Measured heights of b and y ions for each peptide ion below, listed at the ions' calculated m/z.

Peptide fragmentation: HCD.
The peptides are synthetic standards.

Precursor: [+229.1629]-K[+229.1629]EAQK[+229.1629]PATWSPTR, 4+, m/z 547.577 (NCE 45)
175.12,1000 = y1
915.47,890 = y8
358.74,370 = b2 2+
373.22,270 = y3
460.25,270 = y4
747.38,270 = y6
458.29,250 = b4 2+
424.95,230 = b5 3+
514.66,230 = b8 3+
646.33,220 = y5
818.42,210 = y7
480.98,200 = b7 3+
394.26,190 = b3 2+
716.47,140 = b2
787.51,110 = b3
587.43,100 = b1
636.92,90 = b5 2+
771.48,90 = b8 2+
294.22,80 = b1 2+
720.96,70 = b7 2+
736.41,60 = y11 2+
800.94,60 = y12 2+
457.30,50 = b6 3+
576.69,50 = b9 3+
276.17,40 = y2
671.73,40 = b12 3+
1272.73,40 = y9
605.70,30 = b10 3+
685.44,30 = b6 2+
1400.78,30 = y10
187.11,20 = y3 2+
1471.82,20 = y11

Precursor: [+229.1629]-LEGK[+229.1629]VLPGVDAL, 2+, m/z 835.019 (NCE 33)
733.95,1000 = b10 2+
549.87,670 = b6 2+
769.47,340 = b11 2+
571.31,330 = y6
676.44,300 = b9 2+
1098.73,260 = b6
626.91,160 = b8 2+
985.64,100 = b5
343.25,60 = b1
472.30,60 = b2
684.39,50 = y7
886.58,50 = b4
598.39,40 = b7 2+
1197.74,30 = y10
1326.78,20 = y11
203.14,10 = y2

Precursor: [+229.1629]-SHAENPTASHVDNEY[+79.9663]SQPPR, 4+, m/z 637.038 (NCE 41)
454.26,1000 = b2
227.63,740 = b2 2+
369.22,730 = y3
384.70,350 = b5 2+
175.12,340 = y1
317.20,290 = b1
327.67,290 = b4 2+
768.38,280 = b5
263.15,270 = b3 2+
525.30,250 = b3
654.34,180 = b4
1070.43,180 = y8
1185.46,180 = y9
584.32,170 = y5
827.34,150 = y6
272.17,100 = y2
956.39,100 = y7
1284.53,100 = y10
497.28,80 = y4
711.30,80 = y11 2+
433.22,70 = b6 2+
631.31,60 = b10 2+

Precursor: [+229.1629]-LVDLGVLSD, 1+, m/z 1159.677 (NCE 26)
826.52,1000 = b6
939.61,890 = b7
557.35,630 = b3
1026.64,440 = b8
670.43,410 = b4
727.46,390 = b5
442.32,230 = b2
343.25,120 = b1
817.43,20 = y8

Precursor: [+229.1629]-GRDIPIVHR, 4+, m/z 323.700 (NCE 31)
279.66,1000 = b3 2+
336.21,300 = b4 2+
175.12,190 = y1
312.18,170 = y2
411.25,160 = y3
384.73,150 = b5 2+
441.27,30 = b6 2+
156.59,20 = y2 2+
222.15,20 = b2 2+
524.33,20 = y4
558.32,20 = b3

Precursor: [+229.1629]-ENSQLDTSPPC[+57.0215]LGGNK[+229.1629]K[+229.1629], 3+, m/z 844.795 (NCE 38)
714.92,1000 = y9 2+
916.46,600 = b6
688.35,570 = b4
666.40,390 = y8 2+
961.62,320 = y5
1104.54,310 = b8
1331.79,270 = y8
801.43,230 = b5
359.21,220 = b1
1017.51,210 = b7
560.29,200 = b3
1428.84,200 = y9
473.26,180 = b2
376.28,170 = y1
481.31,110 = y5 2+
758.44,110 = y10 2+
904.60,100 = y4
1074.70,100 = y6
1234.73,100 = y7
617.87,80 = y7 2+
808.96,80 = y11 2+
537.86,70 = y6 2+
733.53,70 = y2
452.80,60 = y4 2+
847.58,40 = y3
367.27,30 = y2 2+
866.48,30 = y12 2+
1515.87,30 = y10
424.29,20 = y3 2+
923.02,20 = y13 2+
1030.56,20 = y15 2+
1079.05,20 = b16 2+
1616.92,20 = y11
1731.95,10 = y12

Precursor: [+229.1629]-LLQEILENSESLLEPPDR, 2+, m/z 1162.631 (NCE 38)
484.25,1000 = y4
343.25,680 = b1
175.12,600 = y1
713.44,590 = b4
456.34,330 = b2
584.40,290 = b3
926.49,130 = y8
939.61,130 = b6
1068.65,120 = b7
1611.82,110 = y14
1498.74,100 = y13
1256.61,90 = y11
1740.86,70 = y15
1142.57,60 = y10
387.20,50 = y3
1385.65,50 = y12
726.38,40 = y6
1182.69,40 = b8
1485.80,40 = b11
290.15,30 = y2
613.29,30 = y5
839.46,30 = y7
1982.01,30 = y17

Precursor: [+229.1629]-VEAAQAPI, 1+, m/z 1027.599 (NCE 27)
799.45,1000 = b6
728.41,460 = b5
600.36,170 = b4
529.32,100 = b3
458.28,80 = b2
329.24,40 = b1
229.15,20 = y2
896.50,20 = b7

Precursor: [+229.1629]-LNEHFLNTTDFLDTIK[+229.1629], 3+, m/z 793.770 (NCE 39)
362.20,1000 = b4 2+
376.28,750 = y1
705.43,590 = y4
435.74,580 = b5 2+
723.40,550 = b4
586.34,530 = b3
590.41,500 = y3
707.86,340 = b10 2+
549.30,290 = b7 2+
489.36,280 = y2
818.52,250 = y5
870.47,240 = b5
492.28,170 = b6 2+
965.59,160 = y6
1080.61,120 = y7
983.55,110 = b6
457.30,90 = b2
343.25,60 = b1
599.82,60 = b8 2+
650.35,50 = b9 2+
1097.59,50 = b7
1396.75,30 = y10

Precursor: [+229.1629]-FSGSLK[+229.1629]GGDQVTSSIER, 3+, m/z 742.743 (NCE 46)
175.12,1000 = y1
654.37,370 = b9 2+
377.24,330 = b1
608.32,280 = b4
919.48,170 = y8
521.29,150 = b3
464.27,130 = b2
718.40,130 = b10 2+
304.16,110 = y2
591.31,110 = y5
539.84,90 = b6 2+
692.36,80 = y6
721.41,80 = b5
504.28,70 = y4
417.25,60 = y3
596.86,40 = b8 2+
1148.55,40 = y11
767.94,30 = b11 2+
791.43,30 = y7
809.95,20 = y13 2+
853.47,20 = y14 2+
1034.51,20 = y9
568.35,10 = b7 2+
818.46,10 = b12 2+
905.49,10 = b14 2+